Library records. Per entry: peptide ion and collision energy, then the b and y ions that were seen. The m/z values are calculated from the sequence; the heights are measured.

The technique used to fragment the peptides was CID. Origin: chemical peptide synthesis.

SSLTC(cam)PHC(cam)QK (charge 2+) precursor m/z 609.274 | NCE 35
> 175.071  2.0% <b2>
> 275.171  2.0% <y2>
> 288.155  2.0% <b3>
> 389.203  14.0% <b4>
> 415.176  9.0% <y6++>
> 435.202  19.0% <y3>
> 465.700  26.0% <y7++>
> 472.192  1.0% <b8++>
> 522.242  32.0% <y8++>
> 536.221  3.0% <b9++>
> 549.234  7.0% <b5>
> 565.758  12.0% <y9++>
> 572.261  13.0% <y4>
> 646.286  1.0% <b6>
> 669.314  100.0% <y5>
> 783.345  16.0% <b7>
> 829.344  43.0% <y6>
> 930.392  36.0% <y7>
> 943.376  8.0% <b8>
> 1043.476  7.0% <y8>
> 1071.435  11.0% <b9>

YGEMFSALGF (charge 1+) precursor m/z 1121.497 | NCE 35
> 350.135  2.0% <b3>
> 481.175  3.0% <b4>
> 494.261  3.0% <y5>
> 628.244  9.0% <b5>
> 641.329  9.0% <y6>
> 715.276  5.0% <b6>
> 772.370  3.0% <y7>
> 786.313  25.0% <b7>
> 899.397  100.0% <b8>
> 901.412  3.0% <y8>
> 956.418  38.0% <b9>

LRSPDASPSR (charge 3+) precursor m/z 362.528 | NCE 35
> 131.579  1.9% <y2++>
> 175.119  69.8% <y1>
> 180.106  100.0% <y3++>
> 223.622  47.2% <y4++>
> 227.642  3.8% <b4++>
> 259.140  18.9% <y5++>
> 262.151  24.5% <y2>
> 270.192  7.6% <b2>
> 285.156  47.2% <b5++>
> 320.674  69.8% <b6++>
> 359.204  3.8% <y3>
> 408.696  5.7% <y8++>
> 412.717  3.8% <b8++>
> 446.236  45.3% <y4>
> 456.233  13.2% <b9++>
> 486.746  9.4% <y9++>
> 517.273  20.8% <y5>
> 569.304  34.0% <b5>
> 640.341  28.3% <b6>
> 727.373  22.6% <b7>

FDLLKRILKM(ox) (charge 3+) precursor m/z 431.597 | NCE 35
> 166.053  7.0% <y1>
> 263.103  23.0% <b2>
> 294.148  2.0% <y2>
> 338.712  4.0% <y5++>
> 376.187  8.0% <b3>
> 387.237  4.0% <b6++>
> 402.760  16.0% <y6++>
> 407.232  2.0% <y3>
> 459.302  28.0% <y7++>
> 500.321  3.0% <b8++>
> 515.844  93.0% <y8++>
> 520.316  2.0% <y4>
> 564.369  45.0% <b9++>
> 573.357  100.0% <y9++>

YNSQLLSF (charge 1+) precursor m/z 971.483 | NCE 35
> 278.114  2.0% <b2>
> 365.146  3.0% <b3>
> 479.286  1.0% <y4>
> 493.204  11.0% <b4>
> 606.288  38.0% <b5>
> 607.345  5.0% <y5>
> 694.377  10.0% <y6>
> 719.372  100.0% <b6>
> 806.404  50.0% <b7>

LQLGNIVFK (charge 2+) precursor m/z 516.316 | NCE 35
> 242.150  43.0% <b2>
> 294.181  5.0% <y2>
> 355.234  12.0% <b3>
> 393.250  3.0% <y3>
> 459.774  8.0% <y8++>
> 506.334  2.0% <y4>
> 620.377  2.0% <y5>
> 639.382  1.0% <b6>
> 677.398  36.0% <y6>
> 738.451  2.0% <b7>
> 790.482  100.0% <y7>
> 885.519  2.0% <b8>

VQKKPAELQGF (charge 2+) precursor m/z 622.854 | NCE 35
> 223.108  6.0% <y2>
> 228.134  52.0% <b2>
> 326.711  1.0% <b6++>
> 351.166  16.0% <y3>
> 356.229  13.0% <b3>
> 391.232  2.0% <b7++>
> 445.243  4.0% <y8++>
> 447.774  10.0% <b8++>
> 464.250  12.0% <y4>
> 484.324  34.0% <b4>
> 509.290  34.0% <y9++>
> 511.803  59.0% <b9++>
> 540.314  46.0% <b10++>
> 573.319  17.0% <y10++>
> 581.377  3.0% <b5>
> 593.293  9.0% <y5>
> 652.414  9.0% <b6>
> 664.330  3.0% <y6>
> 761.383  100.0% <y7>
> 781.457  41.0% <b7>
> 889.478  61.0% <y8>
> 894.541  46.0% <b8>
> 1017.573  80.0% <y9>
> 1022.599  6.0% <b9>
> 1079.621  2.0% <b10>

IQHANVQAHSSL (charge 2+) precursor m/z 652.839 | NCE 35
> 242.150  5.2% <b2>
> 306.166  5.2% <y3>
> 321.664  6.9% <y6++>
> 371.198  1.7% <y7++>
> 379.209  12.1% <b3>
> 396.212  5.2% <b7++>
> 428.220  6.9% <y8++>
> 431.730  6.9% <b8++>
> 443.225  15.5% <y4>
> 450.246  15.5% <b4>
> 463.738  3.4% <y9++>
> 500.260  15.5% <b9++>
> 514.262  15.5% <y5>
> 532.268  100.0% <y10++>
> 543.776  27.6% <b10++>
> 564.289  17.2% <b5>
> 587.292  32.8% <b11++>
> 596.297  29.3% <y11++>
> 642.321  12.1% <y6>
> 663.357  10.3% <b6>
> 741.389  8.6% <y7>
> 791.416  5.2% <b7>
> 855.432  15.5% <y8>
> 862.453  12.1% <b8>
> 926.469  19.0% <y9>
> 999.512  8.6% <b9>
> 1063.528  34.5% <y10>
> 1086.544  3.4% <b10>

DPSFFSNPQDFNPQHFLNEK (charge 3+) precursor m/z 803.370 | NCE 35
> 300.119  2.0% <b3>
> 390.198  1.0% <y3>
> 447.187  3.0% <b4>
> 503.282  1.0% <y4>
> 506.764  4.0% <y8++>
> 563.786  2.0% <y9++>
> 594.256  8.0% <b5>
> 637.320  6.0% <y10++>
> 650.351  2.0% <y5>
> 681.288  3.0% <b6>
> 694.833  2.0% <y11++>
> 758.863  1.0% <y12++>
> 787.410  3.0% <y6>
> 795.331  3.0% <b7>
> 807.389  6.0% <y13++>
> 864.410  15.0% <y14++>
> 907.926  51.0% <y15++>
> 981.461  100.0% <y16++>
> 1012.521  5.0% <y8>
> 1054.995  34.0% <y17++>
> 1098.511  24.0% <y18++>
> 1126.564  1.0% <y9>
> 1135.469  2.0% <b10>
> 1273.632  2.0% <y10>

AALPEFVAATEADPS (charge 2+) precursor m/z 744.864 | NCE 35
> 256.166  4.0% <b3>
> 318.130  5.3% <y3>
> 389.167  2.7% <y4>
> 482.261  6.7% <b5>
> 518.209  18.7% <y5>
> 619.257  28.0% <y6>
> 629.329  13.3% <b6>
> 690.294  32.0% <y7>
> 728.398  68.0% <b7>
> 761.331  100.0% <y8>
> 799.435  28.0% <b8>
> 860.400  10.7% <y9>
> 870.472  24.0% <b9>
> 971.520  22.7% <b10>
> 1007.468  8.0% <y10>
> 1100.562  5.3% <b11>
> 1171.599  8.0% <b12>
> 1233.563  26.7% <y12>
> 1286.626  32.0% <b13>